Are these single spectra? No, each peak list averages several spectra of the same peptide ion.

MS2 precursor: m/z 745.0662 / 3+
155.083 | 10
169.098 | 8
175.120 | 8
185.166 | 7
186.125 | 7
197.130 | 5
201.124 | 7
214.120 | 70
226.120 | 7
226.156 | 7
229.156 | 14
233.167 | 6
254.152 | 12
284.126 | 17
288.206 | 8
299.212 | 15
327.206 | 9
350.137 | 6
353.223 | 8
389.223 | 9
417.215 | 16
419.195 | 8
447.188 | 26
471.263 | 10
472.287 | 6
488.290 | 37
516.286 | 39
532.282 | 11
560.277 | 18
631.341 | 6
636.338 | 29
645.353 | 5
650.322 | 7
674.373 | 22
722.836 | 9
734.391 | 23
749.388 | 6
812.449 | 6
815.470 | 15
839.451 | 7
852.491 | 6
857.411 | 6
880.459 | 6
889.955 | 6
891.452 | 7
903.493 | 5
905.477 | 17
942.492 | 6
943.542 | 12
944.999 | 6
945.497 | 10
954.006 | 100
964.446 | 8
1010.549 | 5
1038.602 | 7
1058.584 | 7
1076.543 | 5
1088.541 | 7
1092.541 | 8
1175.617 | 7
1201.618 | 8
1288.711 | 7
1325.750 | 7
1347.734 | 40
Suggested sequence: GGVIPGEYIPAVDKGIQEQLK, carrying a sodium ion in place of a proton (+21.982 Da) at an undetermined site (99%)
From protein: Elongation factor G (fusA, P0A6M8)
Interpreted peaks: 954.01: y17++ | 214.12: b3+ | 905.48: y16++ | 815.47: y7+ | 299.21: a4+ | 945.50: y17-NH3++ | 327.21: b4+ | 419.20: internal IPGE(+21.98) | 1325.75: y12+ | 1058.58: y9+ | 1175.62: b12+ | 186.13: a3+ | 945.00: y17-H2O++ | 472.29: y8++ | 1010.55: y18++ | 1076.54: b11+ | 645.35: y5+

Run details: The specimen is from Escherichia coli. The spectra were recorded with HCD fragmentation.